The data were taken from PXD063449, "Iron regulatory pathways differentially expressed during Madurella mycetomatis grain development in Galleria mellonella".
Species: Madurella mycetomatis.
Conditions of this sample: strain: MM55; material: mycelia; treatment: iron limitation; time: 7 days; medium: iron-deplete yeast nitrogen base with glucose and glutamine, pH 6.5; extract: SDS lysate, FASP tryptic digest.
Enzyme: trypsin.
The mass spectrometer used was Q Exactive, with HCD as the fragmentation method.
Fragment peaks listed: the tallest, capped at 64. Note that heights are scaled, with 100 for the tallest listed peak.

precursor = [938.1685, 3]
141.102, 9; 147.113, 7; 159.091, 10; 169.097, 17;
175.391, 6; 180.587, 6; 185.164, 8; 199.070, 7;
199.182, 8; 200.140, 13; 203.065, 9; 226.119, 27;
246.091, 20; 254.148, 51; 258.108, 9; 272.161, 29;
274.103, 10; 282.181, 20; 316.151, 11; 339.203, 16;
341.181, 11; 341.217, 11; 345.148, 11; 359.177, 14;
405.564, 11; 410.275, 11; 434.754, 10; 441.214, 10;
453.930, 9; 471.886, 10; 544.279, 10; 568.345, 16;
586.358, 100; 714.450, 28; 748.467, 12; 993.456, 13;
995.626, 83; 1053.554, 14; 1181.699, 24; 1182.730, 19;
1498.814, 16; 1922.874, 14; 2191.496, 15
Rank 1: GTIVMNLLSDAAQSETWPAIKPQITK
Posterior probability: 90%
Backbone bonds with an ion: 7 of 25 | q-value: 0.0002 | Protein: Ketol-acid reductoisomerase, mitochondrial (MMYC01_202957, A0A175WE38) | Precursor neutral mass: 2811.484 Da | Stretches of unproven order: G1-I3, V4-Q13, S14-T16, P18-I20, P22-T25
Peak assignments: 141.102 = int PA-CO | 147.113 = y1 | 159.091 = Imm-W | 169.097 = int PA | 203.065 = int SD | 226.119 = int PQ | 246.091 = int MN | 254.148 = b3-H2O | 258.108 = int DAA | 272.161 = b3 | 274.103 = int SDA | 282.181 = int PAI | 316.151 = int LSD | 339.203 = int PQI | 341.217 = int NLL | 359.177 = int MNL | 410.275 = int PAIK | 568.345 = y5-H2O | 586.358 = y5 | 714.450 = y6 | 995.626 = y9 | 1181.699 = y10 | 1498.814 = y13